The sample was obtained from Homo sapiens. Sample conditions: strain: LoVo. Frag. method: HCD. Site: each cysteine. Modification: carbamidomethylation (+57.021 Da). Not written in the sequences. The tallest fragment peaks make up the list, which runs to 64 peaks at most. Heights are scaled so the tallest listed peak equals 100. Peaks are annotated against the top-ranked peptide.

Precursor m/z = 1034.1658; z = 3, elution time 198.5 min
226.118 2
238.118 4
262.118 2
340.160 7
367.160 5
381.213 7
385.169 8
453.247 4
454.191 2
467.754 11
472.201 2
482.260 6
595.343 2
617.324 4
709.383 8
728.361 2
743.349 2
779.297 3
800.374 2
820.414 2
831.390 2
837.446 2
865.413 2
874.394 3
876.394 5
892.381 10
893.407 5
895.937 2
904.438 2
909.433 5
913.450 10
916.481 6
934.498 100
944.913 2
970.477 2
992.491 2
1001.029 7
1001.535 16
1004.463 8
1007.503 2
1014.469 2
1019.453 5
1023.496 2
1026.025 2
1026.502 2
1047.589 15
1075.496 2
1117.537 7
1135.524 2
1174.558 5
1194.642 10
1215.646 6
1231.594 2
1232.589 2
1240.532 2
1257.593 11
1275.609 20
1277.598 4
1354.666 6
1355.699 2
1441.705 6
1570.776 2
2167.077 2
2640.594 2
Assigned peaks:
- 226.118: PQ internal
- 262.118: b3
- 340.160: PQN internal
- 381.213: y3
- 385.169: PGTE internal
- 453.247: IPQN internal
- 467.754: y8(2+)
- 472.201: PGTES internal
- 482.260: y4
- 595.343: y5
- 709.383: y6
- 820.414: y7-17
- 837.446: y7
- 876.394: b8
- 904.438: y16-18(2+)
- 913.450: y16(2+)
- 916.481: y8-18
- 934.498: y8
- 944.913: b18-18(2+)
- 992.491: y18(2+)
- 1004.463: b9
- 1047.589: y9
- 1075.496: b20-17(2+)
- 1117.537: b10
- 1174.558: b11
- 1194.642: y10
- 1257.593: b12-18
- 1275.609: b12
- 1354.666: y11
- 1441.705: y12
- 1570.776: y13
Likeliest peptide: GFGLSNYHQLGTPGTESCFIPQNLTSFK
Estimated probability: 0.99
Other candidates: none
Formula: C139H206N36O43S
Calculated mass: 3099.4760 Da
Matched intensity: 71%
Cleavages seen: 17 of 27
Taxon: Homo sapiens
Stretches of unproven order: G1-G3, L4-H8, P13-T15, S26-K28